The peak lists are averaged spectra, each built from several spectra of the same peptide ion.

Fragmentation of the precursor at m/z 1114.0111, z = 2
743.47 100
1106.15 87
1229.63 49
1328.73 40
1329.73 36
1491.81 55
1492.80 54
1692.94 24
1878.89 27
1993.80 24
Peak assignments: 743.47 y7, 1491.81 y13, 1492.80 y13 13C, 1229.63 y11, 1328.73 y12, 1329.73 y12 13C
Potential peptides:
1) HPDADSLYVEEIDVGEDAPR - 0.60
2) another sequence or form - 0.40

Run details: The origin of the sample is Zea mays. Which fragmentation method? HCD. Low-resolution MS/MS; allow 0.5 m/z on fragment masses.